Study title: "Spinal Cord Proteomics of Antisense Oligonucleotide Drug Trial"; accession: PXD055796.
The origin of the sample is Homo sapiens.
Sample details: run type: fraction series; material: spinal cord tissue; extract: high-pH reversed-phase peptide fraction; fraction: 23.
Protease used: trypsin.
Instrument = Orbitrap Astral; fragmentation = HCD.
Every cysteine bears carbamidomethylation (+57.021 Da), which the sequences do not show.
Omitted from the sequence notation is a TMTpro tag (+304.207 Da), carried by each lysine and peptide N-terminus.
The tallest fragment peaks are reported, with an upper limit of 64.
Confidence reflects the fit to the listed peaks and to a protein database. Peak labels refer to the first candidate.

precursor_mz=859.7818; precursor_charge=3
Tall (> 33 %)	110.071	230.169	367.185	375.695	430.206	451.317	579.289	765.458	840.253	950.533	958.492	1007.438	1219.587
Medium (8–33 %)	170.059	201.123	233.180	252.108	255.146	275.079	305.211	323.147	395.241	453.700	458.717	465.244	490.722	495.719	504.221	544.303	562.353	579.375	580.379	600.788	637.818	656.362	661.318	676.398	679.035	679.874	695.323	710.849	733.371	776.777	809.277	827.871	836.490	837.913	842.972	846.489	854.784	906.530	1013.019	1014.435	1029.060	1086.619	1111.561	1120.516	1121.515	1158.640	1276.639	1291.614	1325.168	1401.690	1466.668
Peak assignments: 451.317 y1+ | 579.375 y2+ | 765.458 y3+ | 836.490 y4+ | 950.533 y5+ | 544.303 y6++ | 1158.640 y7+ | 679.874 y9++ | 842.972 y13++ | 465.244 b1+ | 579.289 b3+ | 733.371 b5+ | 1007.438 b8+ | 1120.516 b9+ | 1219.587 b10+ | 562.353 y2-NH3+ | 1401.690 b12-H2O+ | 275.079 int GCG | 323.147 int AHN | 110.071 imm H | 305.211 intact tag
Peptide: CGGPGCGGLVTVAHNAWQK (confidence 99%)
Modifications: only the fixed ones | Intensity explained: 43% | Backbone bonds with an ion: 14 of 18 | Neutral mass: 2576.324 Da